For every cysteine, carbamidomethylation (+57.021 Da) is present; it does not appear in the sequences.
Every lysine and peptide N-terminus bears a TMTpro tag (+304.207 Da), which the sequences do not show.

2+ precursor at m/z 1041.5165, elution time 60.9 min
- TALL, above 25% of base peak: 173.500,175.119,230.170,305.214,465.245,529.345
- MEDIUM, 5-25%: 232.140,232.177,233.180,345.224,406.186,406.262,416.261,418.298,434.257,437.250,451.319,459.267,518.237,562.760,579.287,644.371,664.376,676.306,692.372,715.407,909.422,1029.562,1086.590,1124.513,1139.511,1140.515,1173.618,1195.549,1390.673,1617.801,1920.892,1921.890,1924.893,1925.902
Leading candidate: CGGLGCSGAAATADLALGR (confidence 90%)
PTMs: only the fixed ones
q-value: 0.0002
Source protein: Laminin subunit beta-2 (Lamb2, P15800)
Protein's organism: Rattus norvegicus
Neutral mass: 2081.018 Da
Peak identities: 175.12 -> y1+; 232.14 -> y2+; 345.22 -> y3+; 416.26 -> y4+; 529.35 -> y5+; 644.37 -> y6+; 715.41 -> y7+; 1029.56 -> y11+; 1086.59 -> y12+; 1173.62 -> y13+; 1390.67 -> y15+; 1617.80 -> y18+; 465.25 -> b1+; 579.29 -> b3+; 692.37 -> b4+; 909.42 -> b6+; 1124.51 -> b9+; 1195.55 -> b10+; 437.25 -> a1+; 664.38 -> a4+; 305.21 -> cleaved tag

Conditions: This one is from Rattus norvegicus. Recorded for this sample: material: whole brain. Protease used: trypsin. Fragmentation by HCD; spectra measured on Orbitrap Fusion.